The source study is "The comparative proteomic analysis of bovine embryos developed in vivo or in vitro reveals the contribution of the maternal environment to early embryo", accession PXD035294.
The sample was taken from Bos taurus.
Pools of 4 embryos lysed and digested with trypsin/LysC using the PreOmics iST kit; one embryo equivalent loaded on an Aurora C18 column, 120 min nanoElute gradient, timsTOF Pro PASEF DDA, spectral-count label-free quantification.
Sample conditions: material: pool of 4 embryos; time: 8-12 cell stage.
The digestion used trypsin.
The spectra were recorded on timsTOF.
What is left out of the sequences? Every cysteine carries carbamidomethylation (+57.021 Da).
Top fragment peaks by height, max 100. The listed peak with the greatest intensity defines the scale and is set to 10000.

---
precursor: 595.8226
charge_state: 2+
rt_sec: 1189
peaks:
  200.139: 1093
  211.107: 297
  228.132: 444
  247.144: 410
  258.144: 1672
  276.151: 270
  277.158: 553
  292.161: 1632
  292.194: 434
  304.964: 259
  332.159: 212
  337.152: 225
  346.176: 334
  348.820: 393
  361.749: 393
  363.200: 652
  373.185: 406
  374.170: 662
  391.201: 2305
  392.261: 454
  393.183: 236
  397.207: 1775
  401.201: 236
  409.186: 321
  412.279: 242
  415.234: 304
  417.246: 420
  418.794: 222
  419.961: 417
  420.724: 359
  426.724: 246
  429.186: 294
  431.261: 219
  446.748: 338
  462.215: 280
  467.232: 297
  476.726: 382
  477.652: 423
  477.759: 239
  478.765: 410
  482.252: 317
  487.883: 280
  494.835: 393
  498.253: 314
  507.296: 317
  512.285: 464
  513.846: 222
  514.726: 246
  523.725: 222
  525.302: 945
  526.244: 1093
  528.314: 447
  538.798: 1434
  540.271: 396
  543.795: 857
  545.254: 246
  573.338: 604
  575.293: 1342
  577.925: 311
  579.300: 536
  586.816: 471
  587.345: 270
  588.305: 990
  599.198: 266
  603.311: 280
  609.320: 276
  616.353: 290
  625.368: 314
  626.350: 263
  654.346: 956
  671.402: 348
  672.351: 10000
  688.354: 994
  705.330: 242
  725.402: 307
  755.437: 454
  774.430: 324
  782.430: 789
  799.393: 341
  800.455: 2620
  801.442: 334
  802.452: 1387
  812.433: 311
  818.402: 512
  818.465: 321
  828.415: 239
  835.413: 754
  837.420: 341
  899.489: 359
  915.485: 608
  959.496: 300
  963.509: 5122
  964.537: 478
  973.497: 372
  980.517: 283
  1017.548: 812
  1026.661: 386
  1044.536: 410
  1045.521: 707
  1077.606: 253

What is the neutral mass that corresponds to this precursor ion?
By the relation M = (m/z − 1.00728) × 2, M is 1189.631 Da.

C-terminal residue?
Lysine, written K.

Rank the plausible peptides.
* NLYKPLADEK [almost certain]

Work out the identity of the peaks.
200.139: a2
211.107: b2-NH3
228.132: b2
258.144: y2-H2O
276.151: y2
292.161: int YK
363.200: a3
373.185: b3-H2O
374.170: b3-NH3
391.201: b3
397.207: int PLAD
462.215: y4
482.252: y8++
526.244: int PLADE
538.798: y9++
575.293: y5
586.816: parent-H2O++
616.353: b5
654.346: y6-H2O
672.351: y6
782.430: y7-H2O
800.455: b7
915.485: b8
963.509: y8
1044.536: b9

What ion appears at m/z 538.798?
The ion y9++ gives the peak at m/z 538.798; it corresponds to the last 9 residues (LYKPLADEK), charge 2+.

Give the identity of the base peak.
m/z 672.351 is assigned as y6, that is, the last 6 residues (PLADEK), charge 1+.

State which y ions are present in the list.
y2, y4, y5, y6, y8 and y9.